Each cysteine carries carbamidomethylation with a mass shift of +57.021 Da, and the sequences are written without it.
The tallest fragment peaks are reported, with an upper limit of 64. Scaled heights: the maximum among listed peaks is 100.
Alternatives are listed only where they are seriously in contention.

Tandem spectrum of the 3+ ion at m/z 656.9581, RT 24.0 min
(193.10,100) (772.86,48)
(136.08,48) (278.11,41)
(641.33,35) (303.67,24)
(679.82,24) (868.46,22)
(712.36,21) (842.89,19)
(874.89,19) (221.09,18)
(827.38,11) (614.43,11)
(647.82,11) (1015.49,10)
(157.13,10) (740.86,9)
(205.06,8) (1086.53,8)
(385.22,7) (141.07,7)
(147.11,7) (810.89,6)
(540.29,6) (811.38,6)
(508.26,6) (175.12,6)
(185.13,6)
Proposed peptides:
  GYGM[Oxidation]GESGQAM[Oxidation]NITHQQK (99%)
Mods: oxidation on M4 and oxidation on M11 | Chemical formula: C79H125N25O30S2 | Theoretical neutral mass: 1967.8466 Da | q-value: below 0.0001 | Precursor neutral mass: 1967.852 Da | Order taken from the database: G1-Y2, G5-E6, S7-Q9, N12-I13, H15-Q17
Explained peaks:
(193.10,100)(a2) (772.86,48)(y14^2)
(136.08,48)(immonium Y) (278.11,41)(b3)
(641.33,35)(y5) (303.67,24)(unassigned)
(679.82,24)(y12^2) (868.46,22)(y7)
(712.36,21)(unassigned) (842.89,19)(y16-CH4SO^2)
(874.89,19)(y16^2) (221.09,18)(b2)
(827.38,11)(unassigned) (614.43,11)(unassigned)
(647.82,11)(unassigned) (1015.49,10)(y8)
(157.13,10)(unassigned) (740.86,9)(unassigned)
(205.06,8)(internal GM[Oxidation]) (1086.53,8)(y9)
(385.22,7)(y3-H2O) (141.07,7)(unassigned)
(147.11,7)(y1) (810.89,6)(unassigned)
(540.29,6)(y4) (811.38,6)(unassigned)
(508.26,6)(y8^2) (175.12,6)(unassigned)
(185.13,6)(unassigned)

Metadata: Organism: Burkholderia sp. H5.7(2011). Sample conditions: strain: SRS-46; genome: SAMN08567954; material: cells; treatment: untreated (no uranium); dose: 0 µM uranium; time: 1 day; medium: 4 M medium with 0.04% yeast extract. Protein digestion was performed with trypsin. Instrument used: Q Exactive.